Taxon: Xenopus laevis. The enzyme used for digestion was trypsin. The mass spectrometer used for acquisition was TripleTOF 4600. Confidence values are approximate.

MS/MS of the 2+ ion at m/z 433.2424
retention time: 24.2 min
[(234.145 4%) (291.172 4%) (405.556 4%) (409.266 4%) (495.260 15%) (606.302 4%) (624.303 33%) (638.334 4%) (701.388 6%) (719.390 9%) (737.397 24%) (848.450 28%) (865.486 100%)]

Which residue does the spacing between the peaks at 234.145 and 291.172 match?
Taking the difference yields 57.027, in agreement with glycine (G), residue mass 57.021.

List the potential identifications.
KIEGFGSK
Posterior probability: 99%

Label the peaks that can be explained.
* 234.15 = y2
* 291.17 = y3
* 495.26 = y5
* 606.30 = y6-H2O
* 624.30 = y6
* 719.39 = b7
* 737.40 = y7
* 865.49 = parent

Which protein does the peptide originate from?
Peptidyl-prolyl cis-trans isomerase (ppif.L, A0A8J0QET0), residues 176 to 183; the same sequence is also encoded elsewhere (other genes: 1).

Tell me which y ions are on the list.
y2, y3, y5, y6 and y7.